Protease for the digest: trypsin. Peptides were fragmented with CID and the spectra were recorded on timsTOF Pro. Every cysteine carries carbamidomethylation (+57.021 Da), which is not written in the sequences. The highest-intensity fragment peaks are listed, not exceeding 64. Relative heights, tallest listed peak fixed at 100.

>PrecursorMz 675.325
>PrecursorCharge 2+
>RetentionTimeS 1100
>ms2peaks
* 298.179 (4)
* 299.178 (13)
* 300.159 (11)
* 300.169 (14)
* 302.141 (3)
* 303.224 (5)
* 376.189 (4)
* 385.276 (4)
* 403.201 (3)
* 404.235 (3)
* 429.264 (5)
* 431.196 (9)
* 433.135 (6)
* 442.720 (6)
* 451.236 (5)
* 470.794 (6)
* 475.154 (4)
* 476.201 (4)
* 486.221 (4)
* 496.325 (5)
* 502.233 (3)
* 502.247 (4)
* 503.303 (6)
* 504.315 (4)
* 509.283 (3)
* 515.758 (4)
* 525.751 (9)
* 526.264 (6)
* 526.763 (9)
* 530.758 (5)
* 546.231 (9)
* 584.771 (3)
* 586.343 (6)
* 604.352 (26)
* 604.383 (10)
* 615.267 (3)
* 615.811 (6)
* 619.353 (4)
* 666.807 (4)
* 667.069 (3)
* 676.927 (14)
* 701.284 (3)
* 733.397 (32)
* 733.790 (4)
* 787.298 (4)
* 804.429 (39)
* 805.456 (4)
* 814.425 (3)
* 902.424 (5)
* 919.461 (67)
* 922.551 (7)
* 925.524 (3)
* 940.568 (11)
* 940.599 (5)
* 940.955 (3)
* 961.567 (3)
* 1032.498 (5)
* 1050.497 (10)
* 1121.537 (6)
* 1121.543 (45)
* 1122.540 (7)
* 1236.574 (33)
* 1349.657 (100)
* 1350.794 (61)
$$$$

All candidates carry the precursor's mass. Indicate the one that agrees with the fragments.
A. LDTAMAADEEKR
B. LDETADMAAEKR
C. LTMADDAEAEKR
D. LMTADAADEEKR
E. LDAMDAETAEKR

E, sequence LDAMDAETAEKR. Matched fragment ions of the b and y series: 2 for A, 3 for B, 2 for C, 1 for D and 12 for E.

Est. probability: 99%
Explained peaks: 300.159 b3; 302.141 internal AET; 431.196 b4; 451.236 y8-H2O(2+); 503.303 y4; 525.751 y9(2+); 546.231 b5; 586.343 y5-H2O; 604.352 y5; 666.807 p-NH3(2+); 733.397 y6; 804.429 y7; 902.424 y8-NH3; 919.461 y8; 1032.498 y9-H2O; 1050.497 y9; 1121.537 y10; 1122.540 y10 13C; 1236.574 y11; 1349.657 p